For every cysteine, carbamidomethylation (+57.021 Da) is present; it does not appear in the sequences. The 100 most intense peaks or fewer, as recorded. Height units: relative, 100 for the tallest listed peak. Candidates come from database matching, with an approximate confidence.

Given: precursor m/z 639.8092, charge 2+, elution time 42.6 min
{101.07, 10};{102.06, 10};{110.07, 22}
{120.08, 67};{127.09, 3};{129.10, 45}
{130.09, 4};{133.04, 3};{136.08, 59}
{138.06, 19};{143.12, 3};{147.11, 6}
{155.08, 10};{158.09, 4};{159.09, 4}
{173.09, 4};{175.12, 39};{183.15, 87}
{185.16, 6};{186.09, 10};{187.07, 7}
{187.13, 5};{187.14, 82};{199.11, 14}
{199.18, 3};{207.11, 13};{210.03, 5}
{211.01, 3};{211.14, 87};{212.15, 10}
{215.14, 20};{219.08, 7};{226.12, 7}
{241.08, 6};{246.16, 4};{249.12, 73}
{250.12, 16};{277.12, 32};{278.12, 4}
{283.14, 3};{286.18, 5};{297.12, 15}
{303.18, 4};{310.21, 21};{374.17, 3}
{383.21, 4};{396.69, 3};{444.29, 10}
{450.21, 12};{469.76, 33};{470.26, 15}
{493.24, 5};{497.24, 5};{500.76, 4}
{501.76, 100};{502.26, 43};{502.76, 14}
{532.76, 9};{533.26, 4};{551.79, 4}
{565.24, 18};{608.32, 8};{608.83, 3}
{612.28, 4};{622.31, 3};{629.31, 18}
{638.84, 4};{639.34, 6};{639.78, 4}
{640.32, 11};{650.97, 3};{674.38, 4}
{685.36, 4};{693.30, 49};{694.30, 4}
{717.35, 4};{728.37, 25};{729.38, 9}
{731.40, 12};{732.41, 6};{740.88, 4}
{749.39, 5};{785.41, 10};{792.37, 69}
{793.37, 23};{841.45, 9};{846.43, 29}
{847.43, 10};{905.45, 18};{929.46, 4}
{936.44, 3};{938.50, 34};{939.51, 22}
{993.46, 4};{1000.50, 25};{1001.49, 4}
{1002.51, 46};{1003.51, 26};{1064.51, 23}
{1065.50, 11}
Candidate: FEPLVQDM(ox)QR
Est. probability: 0.99
Formula: C55H87N15O18S | Calculated monoisotopic mass: 1277.6074 Da | Precursor error: -2.8 ppm | Explained intensity: 49% | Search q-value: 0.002 | Neutral mass: 1277.604 Da | Cleavage: one end was not made by the enzyme | Residues whose order the peaks leave open: F1-E2
Ion assignments:
- 501.76: y8++
- 249.12: a2+
- 792.37: y6+
- 120.08: imm F
- 693.30: y5+
- 1002.51: y8+
- 502.26: y8++ 13C
- 175.12: y1+
- 938.50: y8-CH4SO+
- 469.76: y8-CH4SO++
- 277.12: b2+
- 1003.51: y8+ 13C
- 728.37: y6-CH4SO+
- 793.37: y6+ 13C
- 939.51: y8-CH4SO+ 13C
- 310.21: internal PLV
- 565.24: y4+
- 905.45: y7+
- 470.26: y8-CH4SO++ 13C
- 502.76: y8++ 13C2
- 450.21: y3+
- 102.06: imm E
- 101.07: imm Q
- 841.45: y7-CH4SO+
- 493.24: y8-NH3++
- 694.30: y5+ 13C
- 158.09: y1-NH3+
- 303.18: y2+
- 396.69: y6++
- 374.17: b3+

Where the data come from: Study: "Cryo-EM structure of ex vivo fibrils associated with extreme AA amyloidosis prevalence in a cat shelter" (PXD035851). The origin of the sample is Felis catus. Proteolysis: trypsin. The mass spectrometer used was Q Exactive, with HCD as the fragmentation method.